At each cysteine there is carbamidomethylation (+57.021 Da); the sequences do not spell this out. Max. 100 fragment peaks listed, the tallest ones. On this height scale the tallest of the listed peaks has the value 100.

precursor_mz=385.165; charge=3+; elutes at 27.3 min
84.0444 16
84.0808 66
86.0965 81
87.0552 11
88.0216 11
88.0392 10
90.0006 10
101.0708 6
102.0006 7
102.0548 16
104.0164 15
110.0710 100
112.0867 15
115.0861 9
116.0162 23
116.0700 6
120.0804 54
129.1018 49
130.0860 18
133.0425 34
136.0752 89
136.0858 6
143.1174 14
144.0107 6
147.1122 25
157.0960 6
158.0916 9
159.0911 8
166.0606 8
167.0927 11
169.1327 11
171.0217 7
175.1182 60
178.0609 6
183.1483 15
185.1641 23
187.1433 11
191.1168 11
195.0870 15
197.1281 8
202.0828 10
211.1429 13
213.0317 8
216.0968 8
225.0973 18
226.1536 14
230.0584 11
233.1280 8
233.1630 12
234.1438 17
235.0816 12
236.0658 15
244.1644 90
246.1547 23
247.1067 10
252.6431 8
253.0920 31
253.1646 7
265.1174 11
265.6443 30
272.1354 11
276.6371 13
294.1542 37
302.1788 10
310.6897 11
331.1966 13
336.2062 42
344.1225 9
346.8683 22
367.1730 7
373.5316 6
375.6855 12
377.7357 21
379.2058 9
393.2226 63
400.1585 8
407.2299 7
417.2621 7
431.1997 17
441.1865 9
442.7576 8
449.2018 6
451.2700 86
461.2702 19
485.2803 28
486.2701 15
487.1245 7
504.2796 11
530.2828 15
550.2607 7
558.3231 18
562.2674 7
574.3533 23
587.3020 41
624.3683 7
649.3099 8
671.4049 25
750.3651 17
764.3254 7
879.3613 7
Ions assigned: 84.0444 = immonium E-H2O, 87.0552 = immonium N, 102.0548 = immonium E, 110.0710 = immonium H, 112.0867 = immonium R-NH3, 120.0804 = immonium F, 133.0425 = a1, 136.0752 = immonium Y, 158.0916 = y1-NH3, 175.1182 = y1, 246.1547 = y2, 265.6443 = y4++, 294.1542 = y5++, 367.1730 = y6-NH3++, 375.6855 = y6++, 393.2226 = y3, 431.1997 = y7-H2O++, 530.2828 = y4, 587.3020 = y5, 750.3651 = y6
Possible peptides:
1) CNEYGHFAR: confident, 99%
Mods: only the fixed ones; Elemental formula: C49H68N16O15S; Monoisotopic mass: 1152.4771 Da; Explained intensity: 34%; Order not shown by the fragments: C1-E3

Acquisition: The sample was prepared from Mytilus edulis. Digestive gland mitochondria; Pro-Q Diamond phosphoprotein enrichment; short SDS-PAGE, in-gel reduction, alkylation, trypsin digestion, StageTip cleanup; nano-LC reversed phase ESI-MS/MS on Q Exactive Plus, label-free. Sample details: material: digestive gland mitochondria; extract: phosphoprotein enrichment; treatment: hypoxia-reoxygenation (10 min anoxia, 15 min reoxygenation). The proteins were cleaved with trypsin.